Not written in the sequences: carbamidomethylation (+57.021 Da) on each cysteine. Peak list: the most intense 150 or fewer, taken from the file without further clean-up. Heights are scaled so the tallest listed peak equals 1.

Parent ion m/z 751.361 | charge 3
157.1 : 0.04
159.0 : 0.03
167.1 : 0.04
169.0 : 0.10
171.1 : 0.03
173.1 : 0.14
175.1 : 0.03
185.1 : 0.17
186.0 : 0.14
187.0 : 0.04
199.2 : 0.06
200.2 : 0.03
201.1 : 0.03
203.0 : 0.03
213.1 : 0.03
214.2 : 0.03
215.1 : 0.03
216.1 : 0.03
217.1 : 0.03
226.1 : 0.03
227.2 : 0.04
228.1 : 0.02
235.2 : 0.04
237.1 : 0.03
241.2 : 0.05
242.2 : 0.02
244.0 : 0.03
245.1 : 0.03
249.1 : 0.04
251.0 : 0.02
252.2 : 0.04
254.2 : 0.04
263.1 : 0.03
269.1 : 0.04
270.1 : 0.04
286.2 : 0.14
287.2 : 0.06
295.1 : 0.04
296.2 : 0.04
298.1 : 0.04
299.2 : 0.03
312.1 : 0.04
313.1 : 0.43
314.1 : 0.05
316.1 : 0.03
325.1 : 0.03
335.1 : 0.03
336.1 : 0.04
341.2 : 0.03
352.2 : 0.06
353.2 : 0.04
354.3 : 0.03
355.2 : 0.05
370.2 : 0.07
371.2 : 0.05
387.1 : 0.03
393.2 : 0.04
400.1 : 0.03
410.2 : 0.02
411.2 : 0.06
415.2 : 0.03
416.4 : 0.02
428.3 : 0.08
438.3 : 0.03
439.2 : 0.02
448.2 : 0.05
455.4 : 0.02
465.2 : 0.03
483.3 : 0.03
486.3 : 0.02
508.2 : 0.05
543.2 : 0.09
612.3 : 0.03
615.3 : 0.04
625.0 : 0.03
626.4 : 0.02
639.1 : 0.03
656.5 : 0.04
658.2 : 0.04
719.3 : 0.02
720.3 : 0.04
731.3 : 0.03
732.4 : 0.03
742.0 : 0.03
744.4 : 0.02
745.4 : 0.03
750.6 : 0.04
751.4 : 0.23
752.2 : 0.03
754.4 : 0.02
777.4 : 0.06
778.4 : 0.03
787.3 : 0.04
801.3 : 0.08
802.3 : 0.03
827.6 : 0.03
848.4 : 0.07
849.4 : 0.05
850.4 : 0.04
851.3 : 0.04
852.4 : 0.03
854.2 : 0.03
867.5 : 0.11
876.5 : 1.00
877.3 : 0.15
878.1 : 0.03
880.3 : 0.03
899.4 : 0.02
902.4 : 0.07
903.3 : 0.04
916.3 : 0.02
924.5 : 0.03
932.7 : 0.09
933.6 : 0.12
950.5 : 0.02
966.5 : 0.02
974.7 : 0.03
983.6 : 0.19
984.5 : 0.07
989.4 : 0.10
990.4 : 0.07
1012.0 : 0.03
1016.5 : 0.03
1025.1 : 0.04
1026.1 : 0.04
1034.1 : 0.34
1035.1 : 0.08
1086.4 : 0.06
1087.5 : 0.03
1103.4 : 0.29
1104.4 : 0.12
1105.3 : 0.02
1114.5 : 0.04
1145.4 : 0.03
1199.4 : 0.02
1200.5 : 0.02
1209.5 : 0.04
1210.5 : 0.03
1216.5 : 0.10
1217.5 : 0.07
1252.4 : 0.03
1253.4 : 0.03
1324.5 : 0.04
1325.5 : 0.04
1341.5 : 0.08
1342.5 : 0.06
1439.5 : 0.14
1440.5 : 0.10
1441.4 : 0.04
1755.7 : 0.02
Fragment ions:
185.1,y1 +R[Label:13C(6)15N(4)]
313.1,y2 +Q
428.3,y3 +D
543.2,y4 +D
658.2,y5 +D
787.3,y6 +E
916.3,y7 +E
1145.4,y9 +TQ
1341.5,y11 +PV
876.5,y14²⁺ +PFR[Label:13C(6)15N(4)]
932.7,y15²⁺ +L
983.6,y16²⁺ +T
1034.1,y17²⁺ +T
167.1,y1-H2O
295.1,y2-H2O
410.2,y3-H2O
411.2,y3-NH3
867.5,y14-H2O²⁺
169.0,b2-NH3
269.1,b3-H2O
1342.5,y11 iso1
ID: GQTTLPFR[Label:13C(6)15N(4)]PVTQEEDDDQR[Label:13C(6)15N(4)] (prob. 0.99)
Modifications: a heavy SILAC label on R8 and a heavy SILAC label on R19; Elemental formula: C81[13C]12H146N20[15N]8O36; Matched intensity: 34%; Cleavages seen: 13 of 18; From protein: Structural maintenance of chromosomes protein 6 (SMC6, Q96SB8); Stretches of unproven order: G1-Q2, P6-R8, P9-V10, T11-Q12

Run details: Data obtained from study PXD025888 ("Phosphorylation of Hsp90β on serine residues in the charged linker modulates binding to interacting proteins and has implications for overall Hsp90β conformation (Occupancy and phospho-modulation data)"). Biological source: Homo sapiens. The experiment used Orbitrap Fusion as its mass spectrometer. The fragment scans are low resolution (about ±0.5 m/z).